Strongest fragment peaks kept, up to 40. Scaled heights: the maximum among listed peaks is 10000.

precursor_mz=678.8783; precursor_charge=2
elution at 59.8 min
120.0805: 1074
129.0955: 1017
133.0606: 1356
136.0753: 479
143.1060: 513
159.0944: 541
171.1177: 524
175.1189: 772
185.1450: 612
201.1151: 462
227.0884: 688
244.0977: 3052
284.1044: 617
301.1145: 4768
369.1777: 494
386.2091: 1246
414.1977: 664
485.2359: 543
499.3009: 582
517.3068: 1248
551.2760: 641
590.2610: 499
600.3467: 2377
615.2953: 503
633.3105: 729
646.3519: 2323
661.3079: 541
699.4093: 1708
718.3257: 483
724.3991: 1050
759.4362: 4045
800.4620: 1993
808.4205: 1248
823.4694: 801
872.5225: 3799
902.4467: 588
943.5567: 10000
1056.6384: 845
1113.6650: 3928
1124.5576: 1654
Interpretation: DQGIALLESAIAR, probability 0.99
Elemental formula: C58H101N17O20
Cleavages seen: 8 of 12
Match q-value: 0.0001
Neutral mass: 1355.742 Da
Order taken from the database: D1-Q2, S9-A12
Annotation:
m/z 175.12: y(1)+
m/z 517.31: y(5)+
m/z 646.35: y(6)+
m/z 759.44: y(7)+
m/z 872.52: y(8)+
m/z 943.56: y(9)+
m/z 1056.64: y(10)+
m/z 1113.67: y(11)+
m/z 301.11: b(3)+
m/z 414.20: b(4)+
m/z 485.24: b(5)+
m/z 499.30: y(5)-H2O+

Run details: Enzyme: trypsin.